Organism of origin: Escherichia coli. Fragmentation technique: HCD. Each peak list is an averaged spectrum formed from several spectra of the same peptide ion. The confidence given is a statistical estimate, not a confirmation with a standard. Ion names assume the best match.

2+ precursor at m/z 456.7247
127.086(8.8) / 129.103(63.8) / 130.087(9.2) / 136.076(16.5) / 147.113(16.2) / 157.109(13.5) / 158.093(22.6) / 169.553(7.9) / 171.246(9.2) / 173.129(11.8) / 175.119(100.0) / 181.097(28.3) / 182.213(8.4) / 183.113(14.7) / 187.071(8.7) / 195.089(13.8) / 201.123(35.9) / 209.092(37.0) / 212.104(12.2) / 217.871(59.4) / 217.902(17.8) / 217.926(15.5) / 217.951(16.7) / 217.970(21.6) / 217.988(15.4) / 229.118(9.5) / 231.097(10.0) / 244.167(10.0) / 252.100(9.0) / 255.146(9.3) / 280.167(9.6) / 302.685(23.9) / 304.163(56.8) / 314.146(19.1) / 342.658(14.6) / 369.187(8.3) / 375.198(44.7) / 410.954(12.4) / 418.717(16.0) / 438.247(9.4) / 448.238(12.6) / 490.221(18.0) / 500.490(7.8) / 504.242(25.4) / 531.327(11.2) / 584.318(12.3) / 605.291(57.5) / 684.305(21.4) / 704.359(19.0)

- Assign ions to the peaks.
  175.119 [y1 +R], 304.163 [y2 +E], 375.198 [y3 +A], 504.242 [y4 +E], 605.291 [y5 +T], 704.359 [y6 +V], 209.092 [b2 +E(-18.01)P], 157.109 [y1-H2O], 158.093 [y1-NH3], 181.097 [a2], 280.167 [a3]

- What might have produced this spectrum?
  {"E(-18.01)PVTEAER": "very strong, 99%"}

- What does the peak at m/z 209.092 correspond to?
  At m/z 209.092 the ion is b2, which denotes the first 2 residues (EP), charge 1+.

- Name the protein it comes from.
  Macrodomain Ori protein (maoP, P0ADN2), residues 69 to 76.